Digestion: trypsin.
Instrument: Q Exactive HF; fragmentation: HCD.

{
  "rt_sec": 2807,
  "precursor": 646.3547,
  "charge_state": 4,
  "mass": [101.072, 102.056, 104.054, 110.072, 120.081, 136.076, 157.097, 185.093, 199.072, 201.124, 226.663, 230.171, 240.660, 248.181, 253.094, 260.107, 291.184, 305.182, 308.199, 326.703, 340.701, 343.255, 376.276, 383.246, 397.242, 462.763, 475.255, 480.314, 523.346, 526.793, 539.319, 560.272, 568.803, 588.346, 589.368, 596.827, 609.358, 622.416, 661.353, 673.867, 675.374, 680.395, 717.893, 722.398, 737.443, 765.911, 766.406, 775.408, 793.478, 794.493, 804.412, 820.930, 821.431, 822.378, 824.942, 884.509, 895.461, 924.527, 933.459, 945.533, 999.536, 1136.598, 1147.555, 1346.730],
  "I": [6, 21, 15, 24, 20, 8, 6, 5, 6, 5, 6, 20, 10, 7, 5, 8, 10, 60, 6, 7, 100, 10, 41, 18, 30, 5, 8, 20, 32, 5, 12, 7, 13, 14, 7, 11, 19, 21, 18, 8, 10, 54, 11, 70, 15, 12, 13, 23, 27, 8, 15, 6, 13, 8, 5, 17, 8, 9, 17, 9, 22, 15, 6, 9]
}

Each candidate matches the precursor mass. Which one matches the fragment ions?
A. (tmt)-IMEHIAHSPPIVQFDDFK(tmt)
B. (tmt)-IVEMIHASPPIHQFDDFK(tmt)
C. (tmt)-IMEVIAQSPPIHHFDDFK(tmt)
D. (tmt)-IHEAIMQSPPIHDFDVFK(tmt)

Selected: D, (tmt)-IHEAIMQSPPIHDFDVFK(tmt).

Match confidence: 0.99
What each peak is:
ion	m/z
y(1)	376.276
y(2)	523.346
y(3)	622.416
y(4)	737.443
y(5)	884.509
y(6)	999.536
y(7)	1136.598
y(7)++	568.803
y(9)	1346.730
y(9)++	673.867
y(10)++	722.398
y(11)++	765.911
y(13)++	895.461
b(1)	343.255
b(2)	480.314
b(2)++	240.660
b(3)	609.358
b(3)++	305.182
b(4)	680.395
b(4)++	340.701
b(5)	793.478
b(5)++	397.242
b(6)	924.527
b(6)++	462.763
b(7)++	526.793
y(12)-H2O++	820.930
y(12)-NH3++	821.431
internal SP-CO	157.097
internal SP	185.093
internal HD	253.094
internal MQ	260.107
internal PPI	308.199
imm(Q)	101.072
imm(E)	102.056
imm(M)	104.054
imm(H)	110.072
imm(F)	120.081
tag ion	230.171
y(11)++ M+1	766.406